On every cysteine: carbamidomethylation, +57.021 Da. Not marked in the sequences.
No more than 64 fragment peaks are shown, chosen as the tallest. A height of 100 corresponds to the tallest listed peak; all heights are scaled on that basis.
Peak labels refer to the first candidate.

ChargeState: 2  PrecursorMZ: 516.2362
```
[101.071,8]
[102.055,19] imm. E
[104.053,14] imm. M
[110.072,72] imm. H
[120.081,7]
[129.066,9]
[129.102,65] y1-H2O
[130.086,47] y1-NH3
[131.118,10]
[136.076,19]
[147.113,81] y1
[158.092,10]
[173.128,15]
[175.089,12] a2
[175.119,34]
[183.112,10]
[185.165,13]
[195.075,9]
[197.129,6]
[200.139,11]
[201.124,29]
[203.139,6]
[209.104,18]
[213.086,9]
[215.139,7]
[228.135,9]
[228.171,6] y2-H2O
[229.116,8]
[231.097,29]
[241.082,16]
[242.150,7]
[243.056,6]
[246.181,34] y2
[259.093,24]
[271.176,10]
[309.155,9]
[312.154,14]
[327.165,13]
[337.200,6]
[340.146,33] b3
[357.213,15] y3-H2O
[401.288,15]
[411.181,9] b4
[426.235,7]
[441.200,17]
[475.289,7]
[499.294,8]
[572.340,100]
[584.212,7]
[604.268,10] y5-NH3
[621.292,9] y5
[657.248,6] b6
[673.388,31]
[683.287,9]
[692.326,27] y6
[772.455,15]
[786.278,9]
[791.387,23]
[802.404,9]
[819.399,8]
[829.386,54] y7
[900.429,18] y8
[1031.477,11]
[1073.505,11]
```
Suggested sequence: MAHAMDEVK (prob. 99%)
Calculated mass: 1030.4576 Da; Precursor mass error: +0.3 ppm; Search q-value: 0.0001; Order taken from the database: M5-D6

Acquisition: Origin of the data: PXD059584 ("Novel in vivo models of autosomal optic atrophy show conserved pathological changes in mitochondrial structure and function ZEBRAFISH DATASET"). Species: Danio rerio. Sample conditions: material: larval heads. Proteins were digested with trypsin. Measured on Q Exactive. Multiply charged fragments may be listed at their singly charged m/z, since the data were charge-deconvoluted.